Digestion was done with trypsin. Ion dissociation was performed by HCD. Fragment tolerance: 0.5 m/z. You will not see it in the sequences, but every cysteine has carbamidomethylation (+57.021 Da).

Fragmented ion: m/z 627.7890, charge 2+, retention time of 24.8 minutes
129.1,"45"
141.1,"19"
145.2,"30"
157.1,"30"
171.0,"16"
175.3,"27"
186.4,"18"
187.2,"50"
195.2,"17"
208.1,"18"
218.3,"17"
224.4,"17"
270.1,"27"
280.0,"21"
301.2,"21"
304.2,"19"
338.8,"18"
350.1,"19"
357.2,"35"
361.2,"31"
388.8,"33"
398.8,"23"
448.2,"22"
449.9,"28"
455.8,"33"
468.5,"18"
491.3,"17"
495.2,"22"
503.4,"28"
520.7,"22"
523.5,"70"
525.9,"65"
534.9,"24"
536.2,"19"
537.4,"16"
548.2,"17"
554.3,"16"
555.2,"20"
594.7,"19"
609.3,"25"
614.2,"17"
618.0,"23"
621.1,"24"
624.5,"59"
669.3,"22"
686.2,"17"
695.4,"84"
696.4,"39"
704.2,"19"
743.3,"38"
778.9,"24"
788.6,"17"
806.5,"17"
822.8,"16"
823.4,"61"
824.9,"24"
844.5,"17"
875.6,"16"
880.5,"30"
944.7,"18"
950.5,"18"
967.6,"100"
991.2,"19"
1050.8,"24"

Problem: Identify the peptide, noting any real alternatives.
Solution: DATSGQATYGAGR (prob. 0.99)

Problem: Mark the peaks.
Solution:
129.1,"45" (n/a)
141.1,"19" (n/a)
145.2,"30" (n/a)
157.1,"30" (n/a)
171.0,"16" (n/a)
175.3,"27" (y1)
186.4,"18" (n/a)
187.2,"50" (b2)
195.2,"17" (n/a)
208.1,"18" (n/a)
218.3,"17" (n/a)
224.4,"17" (n/a)
270.1,"27" (n/a)
280.0,"21" (n/a)
301.2,"21" (n/a)
304.2,"19" (n/a)
338.8,"18" (n/a)
350.1,"19" (n/a)
357.2,"35" (b4-H2O)
361.2,"31" (n/a)
388.8,"33" (n/a)
398.8,"23" (n/a)
448.2,"22" (n/a)
449.9,"28" (n/a)
455.8,"33" (n/a)
468.5,"18" (n/a)
491.3,"17" (n/a)
495.2,"22" (n/a)
503.4,"28" (n/a)
520.7,"22" (n/a)
523.5,"70" (y5)
525.9,"65" (n/a)
534.9,"24" (y11++)
536.2,"19" (n/a)
537.4,"16" (n/a)
548.2,"17" (n/a)
554.3,"16" (n/a)
555.2,"20" (n/a)
594.7,"19" (n/a)
609.3,"25" (n/a)
614.2,"17" (n/a)
618.0,"23" (n/a)
621.1,"24" (n/a)
624.5,"59" (y6)
669.3,"22" (n/a)
686.2,"17" (n/a)
695.4,"84" (y7)
696.4,"39" (y7 isotope)
704.2,"19" (n/a)
743.3,"38" (n/a)
778.9,"24" (n/a)
788.6,"17" (n/a)
806.5,"17" (n/a)
822.8,"16" (n/a)
823.4,"61" (y8)
824.9,"24" (n/a)
844.5,"17" (n/a)
875.6,"16" (n/a)
880.5,"30" (y9)
944.7,"18" (n/a)
950.5,"18" (n/a)
967.6,"100" (y10)
991.2,"19" (n/a)
1050.8,"24" (n/a)

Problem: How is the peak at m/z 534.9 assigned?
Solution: You are looking at y11++ at m/z 534.9, which corresponds to the last 11 residues (TSGQATYGAGR), charge 2+.

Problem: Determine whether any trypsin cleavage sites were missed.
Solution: Zero missed sites.